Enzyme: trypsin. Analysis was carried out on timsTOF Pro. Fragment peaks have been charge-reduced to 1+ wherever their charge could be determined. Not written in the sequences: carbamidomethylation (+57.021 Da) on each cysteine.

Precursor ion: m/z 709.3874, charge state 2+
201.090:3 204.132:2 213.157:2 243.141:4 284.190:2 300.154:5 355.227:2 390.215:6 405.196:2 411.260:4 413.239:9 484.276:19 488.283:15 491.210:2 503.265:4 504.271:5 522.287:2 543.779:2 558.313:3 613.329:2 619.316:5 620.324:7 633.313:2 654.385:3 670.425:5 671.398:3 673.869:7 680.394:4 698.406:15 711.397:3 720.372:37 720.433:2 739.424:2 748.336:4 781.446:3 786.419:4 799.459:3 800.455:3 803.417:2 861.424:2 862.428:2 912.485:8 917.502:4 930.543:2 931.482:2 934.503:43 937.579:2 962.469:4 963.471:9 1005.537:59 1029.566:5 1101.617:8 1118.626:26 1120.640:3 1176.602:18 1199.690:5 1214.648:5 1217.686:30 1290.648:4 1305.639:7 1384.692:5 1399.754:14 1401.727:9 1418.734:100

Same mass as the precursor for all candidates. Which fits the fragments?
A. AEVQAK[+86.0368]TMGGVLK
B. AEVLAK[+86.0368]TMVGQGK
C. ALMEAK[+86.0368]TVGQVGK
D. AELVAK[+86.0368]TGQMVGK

B, peptide AEVLAK[+86.0368]TMVGQGK.

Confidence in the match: fairly confident, 90%
Peak annotations: 1005.537 y9, 934.503 y8, 720.372 y7, 1217.686 y11, 1118.626 y10, 484.276 b5, 698.406 b6, 488.283 y5, 413.239 b4, 912.485 b8-H2O, 673.869 y12++, 1199.690 y11-H2O, 1029.566 b9, 619.316 y6, 1214.648 b11, 300.154 b3, 503.265 y9++, 680.394 b6-H2O, 781.446 b7-H2O, 201.090 b2, 799.459 b7, 213.157 int(VL), 204.132 y2